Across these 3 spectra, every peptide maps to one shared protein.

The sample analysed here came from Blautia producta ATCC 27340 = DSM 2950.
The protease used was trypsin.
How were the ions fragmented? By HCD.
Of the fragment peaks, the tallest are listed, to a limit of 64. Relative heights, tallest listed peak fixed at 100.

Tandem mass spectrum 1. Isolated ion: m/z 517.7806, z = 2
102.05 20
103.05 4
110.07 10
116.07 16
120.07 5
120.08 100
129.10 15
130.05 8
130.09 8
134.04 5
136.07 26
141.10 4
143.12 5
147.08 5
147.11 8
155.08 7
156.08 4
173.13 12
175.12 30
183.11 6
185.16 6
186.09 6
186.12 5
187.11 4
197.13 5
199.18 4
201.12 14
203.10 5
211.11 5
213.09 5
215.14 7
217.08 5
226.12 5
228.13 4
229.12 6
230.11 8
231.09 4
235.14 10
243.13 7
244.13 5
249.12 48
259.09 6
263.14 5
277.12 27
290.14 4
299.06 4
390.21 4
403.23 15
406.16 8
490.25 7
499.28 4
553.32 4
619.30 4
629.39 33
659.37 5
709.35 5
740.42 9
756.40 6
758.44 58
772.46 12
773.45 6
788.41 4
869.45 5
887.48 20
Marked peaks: 175.12 y1 | 290.14 y2 | 403.23 y3 | 629.39 y5 | 758.44 y6 | 887.48 y7 | 277.12 b2 | 406.16 b3 | 499.28 y4-NH3 | 740.42 y6-H2O | 249.12 a2 | 201.12 internal LD-CO | 215.14 internal EL-CO | 229.12 internal LD | 231.09 internal EE-CO | 243.13 internal EL | 259.09 internal EE | 102.05 imm E | 120.08 imm F
Assignment: FEELLLDR (0.99)

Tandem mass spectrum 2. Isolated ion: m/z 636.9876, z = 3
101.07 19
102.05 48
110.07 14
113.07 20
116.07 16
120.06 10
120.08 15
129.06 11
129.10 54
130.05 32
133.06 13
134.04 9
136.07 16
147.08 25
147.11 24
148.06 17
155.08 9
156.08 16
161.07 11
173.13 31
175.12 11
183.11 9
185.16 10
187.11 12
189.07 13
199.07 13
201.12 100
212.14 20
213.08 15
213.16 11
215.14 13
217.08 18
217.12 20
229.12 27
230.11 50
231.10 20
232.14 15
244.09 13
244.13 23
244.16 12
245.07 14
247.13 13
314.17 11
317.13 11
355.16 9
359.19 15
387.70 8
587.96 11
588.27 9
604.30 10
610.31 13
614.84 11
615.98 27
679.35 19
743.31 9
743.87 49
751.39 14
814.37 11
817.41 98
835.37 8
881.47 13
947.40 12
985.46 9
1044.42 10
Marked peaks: 175.12 y1 | 232.14 y2 | 387.70 y6^2 | 614.84 y10^2 | 679.35 y11^2 | 743.87 y12^2 | 817.41 y13^2 | 881.47 y14^2 | 985.46 y8-NH3 | 212.14 b2-CH4SO | 101.07 imm Q | 102.05 imm E | 120.08 imm F
Assignment: M[Oxidation]KFEELLLDREQEGR (0.99)

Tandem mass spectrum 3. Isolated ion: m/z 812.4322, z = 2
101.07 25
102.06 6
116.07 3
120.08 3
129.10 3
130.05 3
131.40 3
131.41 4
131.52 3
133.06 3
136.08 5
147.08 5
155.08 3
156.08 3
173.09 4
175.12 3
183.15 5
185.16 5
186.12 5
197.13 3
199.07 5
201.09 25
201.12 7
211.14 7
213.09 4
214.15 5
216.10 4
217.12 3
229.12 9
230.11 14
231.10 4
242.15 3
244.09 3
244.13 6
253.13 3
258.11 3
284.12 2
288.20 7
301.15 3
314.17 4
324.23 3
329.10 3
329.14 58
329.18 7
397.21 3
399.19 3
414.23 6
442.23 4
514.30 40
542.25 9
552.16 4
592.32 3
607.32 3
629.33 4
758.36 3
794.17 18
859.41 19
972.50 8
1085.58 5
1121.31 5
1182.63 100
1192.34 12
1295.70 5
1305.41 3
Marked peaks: 175.12 y1 | 288.20 y2 | 514.30 y4 | 629.33 y5 | 758.36 y6 | 859.41 y7 | 972.50 y8 | 1085.58 y9 | 1182.63 y10 | 1295.70 y11 | 201.09 b2 | 329.14 b3 | 442.23 b4 | 173.09 a2 | 301.15 a3 | 414.23 a4 | 183.15 internal IP-CO | 211.14 internal IP | 213.09 internal DP | 214.15 internal QI-CO | 230.11 internal EQ-CO | 231.10 internal TE | 242.15 internal QI | 258.11 internal EQ | 324.23 internal IPL | 101.07 imm Q | 102.06 imm E
Assignment: AEQIPLITEDPELR (0.99)

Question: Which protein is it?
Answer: Rpn family recombination-promoting nuclease/putative transposase (GXM18_22530, A0ABX6JCY8).

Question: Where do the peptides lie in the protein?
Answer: MKFEELLLDREQEGR (212-226), FEELLLDR (214-221), AEQIPLITEDPELR (254-267).

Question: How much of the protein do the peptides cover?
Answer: 29/276 residues (11%).